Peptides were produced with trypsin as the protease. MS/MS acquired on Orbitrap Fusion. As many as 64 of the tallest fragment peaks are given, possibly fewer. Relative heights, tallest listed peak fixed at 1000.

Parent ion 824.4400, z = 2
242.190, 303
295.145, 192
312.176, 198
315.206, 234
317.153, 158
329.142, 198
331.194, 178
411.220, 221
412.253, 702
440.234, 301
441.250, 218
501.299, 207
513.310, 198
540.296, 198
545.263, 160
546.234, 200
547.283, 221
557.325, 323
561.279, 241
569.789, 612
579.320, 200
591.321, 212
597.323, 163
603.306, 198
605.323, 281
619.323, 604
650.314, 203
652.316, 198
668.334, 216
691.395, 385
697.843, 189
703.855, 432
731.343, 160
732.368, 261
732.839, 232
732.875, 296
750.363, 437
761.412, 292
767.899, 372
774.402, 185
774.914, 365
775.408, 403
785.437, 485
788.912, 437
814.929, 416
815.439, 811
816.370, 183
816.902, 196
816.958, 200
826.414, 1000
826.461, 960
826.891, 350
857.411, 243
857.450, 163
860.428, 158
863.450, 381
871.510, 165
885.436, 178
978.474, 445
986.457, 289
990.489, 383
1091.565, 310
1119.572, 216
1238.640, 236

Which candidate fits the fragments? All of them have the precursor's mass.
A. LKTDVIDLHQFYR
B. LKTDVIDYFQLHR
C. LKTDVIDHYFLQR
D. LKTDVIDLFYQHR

D, i.e. LKTDVIDLFYQHR.

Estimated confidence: 99%
Fragment ions: {"312.176": "y2", "440.234": "y3", "441.250": "b8-NH3(2+)", "540.296": "b5-NH3", "557.325": "b5", "603.306": "y4", "703.855": "y11(2+)", "750.363": "y5", "767.899": "y12(2+)", "785.437": "b7", "815.439": "p-H2O(2+)", "863.450": "y6", "978.474": "y7", "1091.565": "y8"}